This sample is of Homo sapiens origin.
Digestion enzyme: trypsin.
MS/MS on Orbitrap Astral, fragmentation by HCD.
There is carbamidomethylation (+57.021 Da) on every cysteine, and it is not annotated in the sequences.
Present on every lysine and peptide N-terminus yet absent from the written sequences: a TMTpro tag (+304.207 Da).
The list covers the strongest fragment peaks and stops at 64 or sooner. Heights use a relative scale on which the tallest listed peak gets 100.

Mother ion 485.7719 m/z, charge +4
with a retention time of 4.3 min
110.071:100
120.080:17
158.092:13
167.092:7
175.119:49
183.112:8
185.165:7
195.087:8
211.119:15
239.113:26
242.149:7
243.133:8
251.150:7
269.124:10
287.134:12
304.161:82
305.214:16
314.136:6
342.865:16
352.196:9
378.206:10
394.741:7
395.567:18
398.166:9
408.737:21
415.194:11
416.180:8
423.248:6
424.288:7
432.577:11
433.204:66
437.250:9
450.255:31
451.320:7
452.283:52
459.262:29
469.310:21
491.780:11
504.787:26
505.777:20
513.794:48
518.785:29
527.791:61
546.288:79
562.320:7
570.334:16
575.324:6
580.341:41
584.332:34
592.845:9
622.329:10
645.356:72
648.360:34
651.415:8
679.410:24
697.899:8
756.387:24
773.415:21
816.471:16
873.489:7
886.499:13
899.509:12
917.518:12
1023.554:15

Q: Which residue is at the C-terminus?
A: Arginine, R.

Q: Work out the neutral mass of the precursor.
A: Mass (neutral) 1939.058 Da, computed as (m/z − 1.00728) × 4.

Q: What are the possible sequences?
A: FQVHTHLQVIEER, 99%

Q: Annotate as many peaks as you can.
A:
mz,ion
110.07,imm H
120.08,imm F
158.09,y1-NH3+
175.12,y1+
211.12,internal-HT-CO
239.11,internal-HT
242.15,internal-LQ
243.13,internal-IE
251.15,internal-HL
287.13,y2-NH3+
304.16,y2+
305.21,cleaved tag
352.20,b6+++
378.21,y6-H2O++
408.74,b4++
415.19,y3-H2O+
416.18,y3-NH3+
424.29,a1+
432.58,b8+++
433.20,y3+
450.26,b5-H2O++
452.28,b1+
459.26,b5++
518.79,b6-H2O++
527.79,b6++
546.29,y4+
575.32,b7-H2O++
580.34,b2+
584.33,b7++
622.33,y10-H2O++
645.36,y5+
648.36,b8++
651.42,a3+
679.41,b3+
697.90,b9++
756.39,y6-NH3+
773.42,y6+
816.47,b4+
886.50,y7+
899.51,b5-H2O+
917.52,b5+
1023.55,y8+

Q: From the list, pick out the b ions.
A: b1, b2, b3, b4, b5, b6, b7, b8 and b9.

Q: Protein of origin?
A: Amyloid beta precursor like protein 1 (APLP1, P51693), residues 447 to 459.

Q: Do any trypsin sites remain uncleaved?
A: None present.

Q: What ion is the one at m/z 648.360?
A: At m/z 648.360 the ion is b8++, which denotes the first 8 residues (FQVHTHLQ), charge 2+.